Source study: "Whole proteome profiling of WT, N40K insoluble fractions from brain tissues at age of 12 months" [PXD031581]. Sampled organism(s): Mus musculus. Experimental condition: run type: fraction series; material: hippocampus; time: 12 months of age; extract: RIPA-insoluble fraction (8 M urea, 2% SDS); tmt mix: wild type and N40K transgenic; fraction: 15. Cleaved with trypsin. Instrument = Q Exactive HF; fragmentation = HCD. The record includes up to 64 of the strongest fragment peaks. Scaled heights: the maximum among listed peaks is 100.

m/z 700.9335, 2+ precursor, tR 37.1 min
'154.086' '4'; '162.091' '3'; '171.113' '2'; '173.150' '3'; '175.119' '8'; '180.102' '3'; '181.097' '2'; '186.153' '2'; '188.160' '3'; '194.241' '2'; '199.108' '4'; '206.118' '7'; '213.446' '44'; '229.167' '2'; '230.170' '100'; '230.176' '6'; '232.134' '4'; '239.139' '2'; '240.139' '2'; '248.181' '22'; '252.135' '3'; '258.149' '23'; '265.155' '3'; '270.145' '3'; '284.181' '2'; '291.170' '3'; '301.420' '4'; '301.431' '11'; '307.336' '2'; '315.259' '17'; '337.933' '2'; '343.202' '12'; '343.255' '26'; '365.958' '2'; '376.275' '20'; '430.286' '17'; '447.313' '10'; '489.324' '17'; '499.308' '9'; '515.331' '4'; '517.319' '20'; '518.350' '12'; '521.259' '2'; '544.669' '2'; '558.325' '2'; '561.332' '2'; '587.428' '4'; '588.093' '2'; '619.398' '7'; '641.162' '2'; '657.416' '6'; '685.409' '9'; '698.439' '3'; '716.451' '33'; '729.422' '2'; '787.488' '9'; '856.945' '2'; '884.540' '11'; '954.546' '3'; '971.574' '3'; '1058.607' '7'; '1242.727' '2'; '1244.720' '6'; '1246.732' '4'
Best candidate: [TMT6plex]-LSSPAPTAAK[TMT6plex] - 0.99
Modified residues: a TMT 6/10/11-plex tag on the N-terminus and a TMT 6/10/11-plex tag on K10
Chemical formula: C57[13C]8H111N13[15N]2O18
Explained intensity: 62%
Labelled peaks: cleaved tag 230.170, y5 716.451, b1 343.255, b3 517.319, y1 376.275, a1 315.259, a3 489.324, b2 430.286, y3 518.350, y7 884.540, y2 447.313, b5 685.409, b3-H2O 499.308, y6 787.488, y4 619.398, y9 1058.607, a5 657.416, PT internal 199.108, b8 954.546, APT internal 270.145, y5-H2O 698.439, y8 971.574, APT-H2O internal 252.135, PT-H2O internal 181.097, PT-CO internal 171.113